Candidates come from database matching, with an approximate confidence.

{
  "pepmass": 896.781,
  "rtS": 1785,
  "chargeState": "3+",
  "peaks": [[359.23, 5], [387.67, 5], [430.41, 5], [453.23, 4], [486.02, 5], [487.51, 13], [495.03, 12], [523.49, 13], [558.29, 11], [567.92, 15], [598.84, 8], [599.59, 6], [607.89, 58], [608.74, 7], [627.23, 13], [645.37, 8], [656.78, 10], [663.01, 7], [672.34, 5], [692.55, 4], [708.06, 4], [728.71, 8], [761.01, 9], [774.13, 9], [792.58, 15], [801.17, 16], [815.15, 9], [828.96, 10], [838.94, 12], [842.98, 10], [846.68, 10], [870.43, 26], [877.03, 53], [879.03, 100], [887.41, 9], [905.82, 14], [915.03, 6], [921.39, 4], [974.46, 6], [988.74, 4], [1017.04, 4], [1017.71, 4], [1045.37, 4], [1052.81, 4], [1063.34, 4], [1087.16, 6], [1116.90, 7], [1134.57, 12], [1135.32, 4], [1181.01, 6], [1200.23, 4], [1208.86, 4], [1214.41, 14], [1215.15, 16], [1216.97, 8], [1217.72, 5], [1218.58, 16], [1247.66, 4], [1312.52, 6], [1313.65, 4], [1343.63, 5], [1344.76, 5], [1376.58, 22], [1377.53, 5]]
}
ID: [+229.1629]-EAQSFISAAIEPESGK[+229.1629]S[+79.9663]NER 70%; alternatively [+229.1629]-EAQSFISAAIEPES[+79.9663]GK[+229.1629]SNER 30%
Observed mass: 2687.321 Da
Ions assigned for the leading candidate: {"b1+": 359.23, "b2+": 430.41, "y7-H3PO4++": 495.03, "b3+": 558.29, "y9-H3PO4++": 607.89, "b4-H2O+ or y15-H2O+++": 627.23, "b4+": 645.37, "y9++": 656.78, "y10-H3PO4++": 672.34, "b5+": 792.58, "b6-H2O+": 887.41, "b7-H2O+": 974.46, "y17-H3PO4++": 1017.04, "b16++": 1052.81, "b8+": 1063.34, "b17-H3PO4++": 1087.16, "b9+": 1134.57, "b19-H3PO4++": 1208.86, "b10+": 1247.66, "y9+": 1312.52, "y9+ M+1": 1313.65, "y10-H3PO4+": 1343.63, "y10-H3PO4+ M+1": 1344.76, "b11+": 1376.58, "b11+ M+1": 1377.53}

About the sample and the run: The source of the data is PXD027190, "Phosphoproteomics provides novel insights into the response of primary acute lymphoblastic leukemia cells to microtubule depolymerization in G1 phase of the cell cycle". This one is from Homo sapiens. Recorded for this sample: strain: ALL-5 primary acute lymphoblastic leukemia cells; material: cells (G1 phase, elutriated); health: acute lymphoblastic leukemia; medium: Iscove's Modified Dulbecco's Medium with supplements; extract: phosphopeptide enriched (TiO2 and Fe-NTA). Protein digestion was performed with trypsin. The data come from Orbitrap Fusion Lumos. Fragment masses are of low resolution, good to about 0.5 m/z.